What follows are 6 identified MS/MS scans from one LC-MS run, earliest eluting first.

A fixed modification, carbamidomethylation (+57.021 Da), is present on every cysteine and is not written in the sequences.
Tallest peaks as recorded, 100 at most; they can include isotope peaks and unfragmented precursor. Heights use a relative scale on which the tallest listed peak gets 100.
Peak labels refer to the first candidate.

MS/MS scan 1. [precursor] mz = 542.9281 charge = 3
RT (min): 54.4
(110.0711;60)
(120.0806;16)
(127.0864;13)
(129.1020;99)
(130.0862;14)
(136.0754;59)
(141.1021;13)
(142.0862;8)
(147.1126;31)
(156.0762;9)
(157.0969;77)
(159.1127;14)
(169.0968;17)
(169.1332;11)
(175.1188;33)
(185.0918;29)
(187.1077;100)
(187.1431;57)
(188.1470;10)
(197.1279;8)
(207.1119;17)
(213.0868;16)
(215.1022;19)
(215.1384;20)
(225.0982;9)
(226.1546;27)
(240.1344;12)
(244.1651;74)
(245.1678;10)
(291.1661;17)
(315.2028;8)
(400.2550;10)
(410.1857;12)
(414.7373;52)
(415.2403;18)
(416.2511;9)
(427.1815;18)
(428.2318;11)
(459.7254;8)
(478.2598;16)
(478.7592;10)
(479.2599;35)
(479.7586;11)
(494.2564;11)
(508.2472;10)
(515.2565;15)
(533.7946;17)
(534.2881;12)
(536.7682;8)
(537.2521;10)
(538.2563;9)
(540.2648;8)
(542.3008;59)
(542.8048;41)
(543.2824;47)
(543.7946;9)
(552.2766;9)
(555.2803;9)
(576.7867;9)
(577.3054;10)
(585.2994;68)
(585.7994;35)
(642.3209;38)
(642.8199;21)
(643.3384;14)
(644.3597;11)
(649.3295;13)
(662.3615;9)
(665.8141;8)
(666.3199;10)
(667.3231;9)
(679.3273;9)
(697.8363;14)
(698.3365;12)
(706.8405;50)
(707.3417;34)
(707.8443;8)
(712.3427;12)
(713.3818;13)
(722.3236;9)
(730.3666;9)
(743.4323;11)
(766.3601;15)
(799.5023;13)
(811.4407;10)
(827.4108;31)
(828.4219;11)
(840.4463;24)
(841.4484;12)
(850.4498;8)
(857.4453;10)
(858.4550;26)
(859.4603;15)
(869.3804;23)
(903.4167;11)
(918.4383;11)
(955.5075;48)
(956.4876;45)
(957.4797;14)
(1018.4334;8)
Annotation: 175.1188 y1; 187.1077 a2; 215.1022 b2; 414.7373 y7++; 415.2403 y7++ isotope; 479.2599 y8++; 479.7586 y8++ isotope; 536.7682 y9++; 537.2521 parent-NH3+++; 576.7867 y10-NH3++; 585.2994 y10++; 585.7994 y10++ isotope; 642.3209 y11++; 642.8199 y11++ isotope; 697.8363 y12-H2O++; 698.3365 y12-H2O++ isotope; 706.8405 y12++; 707.3417 y12++ isotope; 707.8443 y12++ 2nd isotope; 811.4407 y7-NH3
Possible peptides:
1) DVENPDEPREGITR | firm, 99%
From protein: RAB3 GTPase activating protein subunit 2 (Rab3gap2, E9QKE4)
Position in protein: 963-976
Neutral mass: 1625.762 Da
Order not shown by the fragments: D1-V2, P8-T13
Likely interfering peptide: KPDVDITAPK (2+, m/z 542.30): 147.1126 y1; 226.1546 b2; 244.1651 y2; 315.2028 y3; 416.2511 y4; 555.2803 b5; 644.3597 y6; 743.4323 y7; 840.4463 b8; 858.4550 y8; 955.5075 y9

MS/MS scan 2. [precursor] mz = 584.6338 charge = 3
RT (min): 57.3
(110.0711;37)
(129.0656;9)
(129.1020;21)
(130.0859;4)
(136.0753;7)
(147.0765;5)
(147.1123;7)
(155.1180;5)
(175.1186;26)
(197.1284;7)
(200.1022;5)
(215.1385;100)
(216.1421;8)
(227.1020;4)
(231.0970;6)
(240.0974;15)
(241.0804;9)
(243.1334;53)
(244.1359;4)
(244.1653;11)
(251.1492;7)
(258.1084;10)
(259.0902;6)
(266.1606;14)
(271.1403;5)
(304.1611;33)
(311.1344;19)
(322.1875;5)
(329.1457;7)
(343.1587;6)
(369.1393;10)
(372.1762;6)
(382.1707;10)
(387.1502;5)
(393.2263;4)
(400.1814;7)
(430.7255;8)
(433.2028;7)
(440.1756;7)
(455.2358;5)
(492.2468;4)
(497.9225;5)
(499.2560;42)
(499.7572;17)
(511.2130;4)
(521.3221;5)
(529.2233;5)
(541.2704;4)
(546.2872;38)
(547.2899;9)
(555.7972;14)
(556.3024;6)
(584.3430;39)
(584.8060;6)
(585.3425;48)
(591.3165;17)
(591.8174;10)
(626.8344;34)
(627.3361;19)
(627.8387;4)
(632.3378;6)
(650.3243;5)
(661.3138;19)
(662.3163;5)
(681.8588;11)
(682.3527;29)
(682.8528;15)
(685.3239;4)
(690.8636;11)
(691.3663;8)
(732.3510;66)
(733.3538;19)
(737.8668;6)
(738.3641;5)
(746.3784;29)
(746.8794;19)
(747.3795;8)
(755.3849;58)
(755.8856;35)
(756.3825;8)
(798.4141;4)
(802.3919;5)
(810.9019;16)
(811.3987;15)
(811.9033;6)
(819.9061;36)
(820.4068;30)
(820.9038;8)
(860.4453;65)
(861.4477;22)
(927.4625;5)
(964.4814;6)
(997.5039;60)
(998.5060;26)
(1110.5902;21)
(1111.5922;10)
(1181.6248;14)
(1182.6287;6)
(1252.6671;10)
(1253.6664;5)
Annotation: 110.0711 imm. H; 175.1186 y1; 200.1022 int(QA); 215.1385 a2; 216.1421 a2 isotope; 231.0970 int(EE-CO); 240.0974 int(EQ-H2O); 241.0804 int(EE-H2O); 243.1334 b2; 244.1359 b2 isotope; 251.1492 int(LH); 258.1084 int(EQ); 259.0902 int(EE); 266.1606 int(HK); 271.1403 int(QAA); 304.1611 y2; 311.1344 int(EQA-H2O); 322.1875 int(ALH); 329.1457 int(EQA); 369.1393 int(EEQ-H2O); 372.1762 b3; 387.1502 int(EEQ); 393.2263 int(AALH); 400.1814 int(EQAA); 430.7255 y7++; 433.2028 y3; 499.2560 y8++; 499.7572 y8++ isotope; 546.2872 y4; 547.2899 y4 isotope; 555.7972 y9++; 556.3024 y9++ isotope; 591.3165 y10++; 591.8174 y10++ isotope; 626.8344 y11++; 627.3361 y11++ isotope; 627.8387 y11++ 2nd isotope; 661.3138 y5; 662.3163 y5 isotope; 681.8588 y12-H2O++; 682.3527 y12-NH3++; 682.8528 y12-NH3++ isotope; 690.8636 y12++; 691.3663 y12++ isotope; 732.3510 y6; 733.3538 y6 isotope; 746.3784 y13-H2O++; 746.8794 y13-H2O++ isotope; 747.3795 y13-H2O++ 2nd isotope; 755.3849 b7; 756.3825 b7 isotope; 810.9019 y14-H2O++; 811.3987 y14-H2O++ isotope; 811.9033 y14-H2O++ 2nd isotope; 819.9061 y14++; 820.4068 y14++ isotope; 820.9038 y14++ 2nd isotope; 860.4453 y7; 861.4477 y7 isotope; 997.5039 y8; 998.5060 y8 isotope; 1110.5902 y9; 1111.5922 y9 isotope; 1181.6248 y10; 1182.6287 y10 isotope; 1252.6671 y11; 1253.6664 y11 isotope
Possible peptides:
1) LEEQAALHKADIEER | firm, 99%
From protein: Plectin (Plec, Q9QXS1)
Position in protein: 2025-2039
Neutral mass: 1750.880 Da
Order not shown by the fragments: none

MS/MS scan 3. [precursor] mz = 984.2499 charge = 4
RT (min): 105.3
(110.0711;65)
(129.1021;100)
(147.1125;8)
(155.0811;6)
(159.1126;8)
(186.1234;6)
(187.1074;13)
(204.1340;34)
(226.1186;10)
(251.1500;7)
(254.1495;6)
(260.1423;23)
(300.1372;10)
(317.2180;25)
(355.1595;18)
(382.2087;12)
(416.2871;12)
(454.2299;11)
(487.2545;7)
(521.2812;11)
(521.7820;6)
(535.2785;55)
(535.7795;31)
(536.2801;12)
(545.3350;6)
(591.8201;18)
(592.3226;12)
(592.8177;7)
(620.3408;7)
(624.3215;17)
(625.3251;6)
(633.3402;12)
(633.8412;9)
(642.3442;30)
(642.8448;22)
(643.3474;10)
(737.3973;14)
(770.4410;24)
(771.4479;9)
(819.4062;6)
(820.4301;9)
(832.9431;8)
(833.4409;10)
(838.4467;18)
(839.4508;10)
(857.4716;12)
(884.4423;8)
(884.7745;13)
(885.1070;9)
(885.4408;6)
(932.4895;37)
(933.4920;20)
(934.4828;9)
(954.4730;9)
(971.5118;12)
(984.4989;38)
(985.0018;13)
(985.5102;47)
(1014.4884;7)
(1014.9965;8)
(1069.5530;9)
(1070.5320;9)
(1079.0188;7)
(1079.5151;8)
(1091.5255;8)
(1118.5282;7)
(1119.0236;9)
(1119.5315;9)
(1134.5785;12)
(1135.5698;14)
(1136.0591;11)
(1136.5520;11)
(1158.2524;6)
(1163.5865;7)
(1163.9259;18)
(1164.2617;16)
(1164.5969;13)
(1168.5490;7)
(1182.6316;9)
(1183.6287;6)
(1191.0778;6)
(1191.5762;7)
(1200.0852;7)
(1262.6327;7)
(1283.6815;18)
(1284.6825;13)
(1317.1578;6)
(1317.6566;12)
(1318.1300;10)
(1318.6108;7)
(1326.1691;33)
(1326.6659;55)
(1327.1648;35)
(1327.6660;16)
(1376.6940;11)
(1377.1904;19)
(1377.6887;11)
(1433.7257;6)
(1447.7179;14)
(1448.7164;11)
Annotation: 110.0711 imm. H; 129.1021 y1-H2O; 147.1125 y1; 155.0811 int(PG); 159.1126 y3++; 186.1234 y2-H2O; 187.1074 b2; 204.1340 y2; 226.1186 int(PQ); 251.1500 int(LH); 254.1495 int(PGV); 260.1423 int(MK); 300.1372 b3-H2O; 317.2180 y3; 355.1595 int(PQE); 382.2087 int(PGVQ); 416.2871 y4; 454.2299 int(PQEV); 487.2545 int(PEFL); 535.2785 b9++; 535.7795 b9++ isotope; 536.2801 b9++ 2nd isotope; 545.3350 y5; 591.8201 b10++; 592.3226 b10++ isotope; 633.3402 b11-H2O++; 633.8412 b11-H2O++ isotope; 642.3442 b11++; 642.8448 b11++ isotope; 643.3474 b11++ 2nd isotope; 737.3973 int(PEFLHL); 770.4410 y7; 771.4479 y7 isotope; 819.4062 b7; 832.9431 b15++; 833.4409 b15++ isotope; 857.4716 y8; 884.4423 y25+++; 884.7745 y25+++ isotope; 885.1070 y25+++ 2nd isotope; 885.4408 y25+++ 3rd isotope; 932.4895 b8; 933.4920 b8 isotope; 971.5118 y9; 1014.4884 y19++; 1014.9965 y19++ isotope; 1069.5530 b9; 1079.0188 y20++; 1079.5151 y20++ isotope; 1134.5785 y10; 1163.5865 y32+++; 1163.9259 y32+++ isotope; 1164.2617 y32+++ 2nd isotope; 1164.5969 y32+++ 3rd isotope; 1182.6316 b10; 1183.6287 b10 isotope; 1191.0778 y22-NH3++; 1191.5762 y22-NH3++ isotope; 1262.6327 y11; 1283.6815 b11; 1284.6825 b11 isotope; 1317.1578 y25-H2O++; 1317.6566 y25-H2O++ isotope; 1326.1691 y25++; 1326.6659 y25++ isotope; 1327.1648 y25++ 2nd isotope; 1327.6660 y25++ 3rd isotope; 1447.7179 y13; 1448.7164 y13 isotope
Possible peptides:
1) VSMKPEFLHLTPGVQLETGGDHLGQQYNSPQEVIGK | firm, 99%
From protein: Uridine 5'-monophosphate synthase (Umps, P13439)
Position in protein: 406-441
Neutral mass: 3932.970 Da
Order not shown by the fragments: V1-S2, M3-K4, P5-F7, P12-Q15, T18-L23, G24-Q25, P30-Q31

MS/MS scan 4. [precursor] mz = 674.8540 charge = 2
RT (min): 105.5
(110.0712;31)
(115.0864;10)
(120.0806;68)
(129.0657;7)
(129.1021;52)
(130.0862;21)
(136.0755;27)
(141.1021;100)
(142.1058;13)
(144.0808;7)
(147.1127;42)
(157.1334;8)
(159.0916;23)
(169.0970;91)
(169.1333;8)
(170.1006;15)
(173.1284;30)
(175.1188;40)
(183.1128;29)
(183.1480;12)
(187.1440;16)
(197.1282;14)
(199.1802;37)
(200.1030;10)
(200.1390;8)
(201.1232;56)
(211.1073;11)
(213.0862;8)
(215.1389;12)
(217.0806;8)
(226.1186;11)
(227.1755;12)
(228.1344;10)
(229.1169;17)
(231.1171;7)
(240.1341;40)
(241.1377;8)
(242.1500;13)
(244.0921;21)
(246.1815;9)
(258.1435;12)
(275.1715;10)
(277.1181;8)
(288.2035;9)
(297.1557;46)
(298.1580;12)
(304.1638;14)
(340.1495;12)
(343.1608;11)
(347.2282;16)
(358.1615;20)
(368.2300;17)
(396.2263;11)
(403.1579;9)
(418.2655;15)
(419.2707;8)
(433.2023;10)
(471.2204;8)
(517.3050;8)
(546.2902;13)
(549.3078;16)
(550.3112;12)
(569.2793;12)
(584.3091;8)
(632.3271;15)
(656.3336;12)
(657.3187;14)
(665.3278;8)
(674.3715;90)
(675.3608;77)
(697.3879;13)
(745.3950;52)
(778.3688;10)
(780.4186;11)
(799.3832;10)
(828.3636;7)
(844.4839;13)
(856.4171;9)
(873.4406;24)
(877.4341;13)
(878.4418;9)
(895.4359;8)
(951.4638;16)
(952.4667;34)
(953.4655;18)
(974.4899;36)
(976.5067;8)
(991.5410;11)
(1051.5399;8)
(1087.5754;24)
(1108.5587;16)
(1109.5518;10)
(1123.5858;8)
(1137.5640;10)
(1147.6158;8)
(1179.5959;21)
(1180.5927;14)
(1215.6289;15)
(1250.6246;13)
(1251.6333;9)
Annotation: 120.0806 imm. F; 129.1021 y1-H2O; 130.0862 y1-NH3; 147.1127 y1; 201.1232 a2; 211.1073 b2-H2O; 229.1169 b2; 258.1435 y2-NH3; 275.1715 y2; 340.1495 b3-H2O; 358.1615 b3; 517.3050 y4; 632.3271 y5; 745.3950 y6; 844.4839 y7; 991.5410 y8
Possible peptides:
1) EVEFVLDEIQK | firm, 99%
From protein: Attractin-like protein 1 (Atrnl1, Q6A051)
Position in protein: 790-800
Neutral mass: 1347.693 Da
Order not shown by the fragments: E1-V2, E8-I9
Likely interfering peptide: IIGAVDQIQLTQAQLEER (3+, m/z 675.70): 175.1188 y1; 227.1755 b2; 304.1638 y2; 433.2023 y3; 546.2902 y4; 697.3879 b7; 873.4406 y7; 974.4899 y8; 1087.5754 y9; 1215.6289 y10

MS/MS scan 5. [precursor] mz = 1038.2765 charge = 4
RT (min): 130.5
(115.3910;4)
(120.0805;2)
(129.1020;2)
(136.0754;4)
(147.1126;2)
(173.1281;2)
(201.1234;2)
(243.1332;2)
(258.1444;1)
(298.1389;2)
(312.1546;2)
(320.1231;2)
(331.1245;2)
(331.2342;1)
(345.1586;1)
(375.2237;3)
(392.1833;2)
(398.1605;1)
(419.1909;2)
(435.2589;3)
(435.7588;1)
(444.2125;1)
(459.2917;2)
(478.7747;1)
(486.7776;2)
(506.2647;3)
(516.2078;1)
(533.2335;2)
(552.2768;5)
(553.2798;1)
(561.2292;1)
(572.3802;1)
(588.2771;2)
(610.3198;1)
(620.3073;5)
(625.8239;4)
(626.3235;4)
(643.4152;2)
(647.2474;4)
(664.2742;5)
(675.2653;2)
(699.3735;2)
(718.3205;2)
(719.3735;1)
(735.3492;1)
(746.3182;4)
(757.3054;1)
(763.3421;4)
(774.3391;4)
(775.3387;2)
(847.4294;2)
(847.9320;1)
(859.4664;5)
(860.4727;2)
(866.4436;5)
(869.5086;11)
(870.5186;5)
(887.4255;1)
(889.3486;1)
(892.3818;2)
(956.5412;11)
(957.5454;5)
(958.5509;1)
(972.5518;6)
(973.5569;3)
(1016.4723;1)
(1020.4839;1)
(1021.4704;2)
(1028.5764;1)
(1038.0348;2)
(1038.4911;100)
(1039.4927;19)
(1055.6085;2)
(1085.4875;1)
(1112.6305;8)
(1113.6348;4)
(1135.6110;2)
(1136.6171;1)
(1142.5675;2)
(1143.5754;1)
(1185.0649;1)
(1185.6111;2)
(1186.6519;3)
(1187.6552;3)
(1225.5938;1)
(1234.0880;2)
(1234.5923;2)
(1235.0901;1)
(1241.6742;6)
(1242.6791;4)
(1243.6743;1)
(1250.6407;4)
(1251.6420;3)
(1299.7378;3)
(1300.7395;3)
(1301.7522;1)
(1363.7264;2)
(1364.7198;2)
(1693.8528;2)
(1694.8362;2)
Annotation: 129.1020 y1-H2O; 136.0754 imm. Y; 147.1126 y1; 173.1281 int(LS-CO); 201.1234 int(LS); 243.1332 int(LE); 298.1389 int(PEA); 331.1245 int(SQD); 331.2342 y3; 392.1833 int(LYD); 435.2589 y8++; 435.7588 y8++ isotope; 444.2125 int(DLSQ); 459.2917 y4; 478.7747 y9++; 486.7776 b9++; 552.2768 b5; 553.2798 b5 isotope; 561.2292 int(PGENY); 572.3802 y5; 610.3198 int(PEALQA); 625.8239 b11++; 626.3235 b11++ isotope; 643.4152 y6; 699.3735 int(PPLLYD); 847.4294 b15++; 847.9320 b15++ isotope; 859.4664 b8; 860.4727 b8 isotope; 869.5086 y8; 870.5186 y8 isotope; 956.5412 y9; 957.5454 y9 isotope; 958.5509 y9 2nd isotope; 972.5518 b9; 973.5569 b9 isotope; 1055.6085 y10; 1112.6305 y11; 1113.6348 y11 isotope; 1135.6110 b10; 1136.6171 b10 isotope; 1234.0880 b22++; 1234.5923 b22++ isotope; 1235.0901 b22++ 2nd isotope; 1241.6742 y12; 1242.6791 y12 isotope; 1243.6743 y12 2nd isotope; 1250.6407 b11; 1251.6420 b11 isotope; 1363.7264 b12; 1364.7198 b12 isotope; 1693.8528 b15
Possible peptides:
1) LTAHEPPLLYDLSQDPGENYNVLESIEGVSPEALQALK | firm, 99%
From protein: Arylsulfatase A (Arsa, P50428)
Position in protein: 419-456
Neutral mass: 4149.077 Da
Order not shown by the fragments: L1-E5, P6-L8, S13-D15, P16-V22, L23-I26, P31-E32, A36-L37

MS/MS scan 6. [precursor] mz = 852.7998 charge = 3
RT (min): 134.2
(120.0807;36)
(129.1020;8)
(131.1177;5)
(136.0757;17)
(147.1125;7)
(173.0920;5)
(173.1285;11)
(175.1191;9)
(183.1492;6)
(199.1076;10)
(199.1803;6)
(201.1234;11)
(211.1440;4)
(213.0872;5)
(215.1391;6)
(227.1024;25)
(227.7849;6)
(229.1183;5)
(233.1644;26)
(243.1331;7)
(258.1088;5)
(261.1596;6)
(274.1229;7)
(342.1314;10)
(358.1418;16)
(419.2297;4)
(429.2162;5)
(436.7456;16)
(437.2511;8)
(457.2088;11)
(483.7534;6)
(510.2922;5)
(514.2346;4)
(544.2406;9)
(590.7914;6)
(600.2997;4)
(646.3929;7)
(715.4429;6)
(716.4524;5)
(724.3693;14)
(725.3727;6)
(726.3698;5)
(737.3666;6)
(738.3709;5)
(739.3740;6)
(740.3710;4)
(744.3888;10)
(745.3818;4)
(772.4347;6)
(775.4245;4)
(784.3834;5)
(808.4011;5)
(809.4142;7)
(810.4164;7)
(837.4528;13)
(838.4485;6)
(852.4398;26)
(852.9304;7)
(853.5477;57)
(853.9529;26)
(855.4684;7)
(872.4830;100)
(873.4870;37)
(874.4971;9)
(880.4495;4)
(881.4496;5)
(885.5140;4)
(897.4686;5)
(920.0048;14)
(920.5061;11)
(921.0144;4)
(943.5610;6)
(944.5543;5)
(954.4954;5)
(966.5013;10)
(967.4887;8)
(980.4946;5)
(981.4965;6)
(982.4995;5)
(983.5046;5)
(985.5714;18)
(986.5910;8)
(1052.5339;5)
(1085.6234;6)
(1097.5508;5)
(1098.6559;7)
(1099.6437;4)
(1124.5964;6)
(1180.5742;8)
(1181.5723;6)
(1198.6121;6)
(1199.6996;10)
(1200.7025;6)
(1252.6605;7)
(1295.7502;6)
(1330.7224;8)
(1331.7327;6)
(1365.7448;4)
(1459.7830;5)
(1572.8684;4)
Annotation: 120.0807 imm. F; 129.1020 y1-H2O; 147.1125 y1; 233.1644 a2; 261.1596 b2; 358.1418 int(PEM); 436.7456 y7++; 437.2511 y7++ isotope; 457.2088 int(PEMV); 514.2346 int(PEMVG); 646.3929 y5; 775.4245 y6; 855.4684 y7-NH3; 872.4830 y7; 873.4870 y7 isotope; 874.4971 y7 2nd isotope; 966.5013 b9-H2O; 985.5714 y8; 1098.6559 y9; 1199.6996 y10; 1200.7025 y10 isotope; 1459.7830 y12; 1572.8684 y13
Possible peptides:
1) FIPEMVGPILEMTLIPETELRK | firm, 99%
From protein: Dedicator of cytokinesis protein 1 (Dock1, Q8BUR4)
Position in protein: 1080-1101
Neutral mass: 2555.378 Da
Order not shown by the fragments: F1-I2, P3-I9, E11-M12, T18-R21

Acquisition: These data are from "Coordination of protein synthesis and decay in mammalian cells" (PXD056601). Taxonomy: Mus musculus. Enzyme: trypsin. MS2 spectra: HCD, acquired on Orbitrap Exploris 480.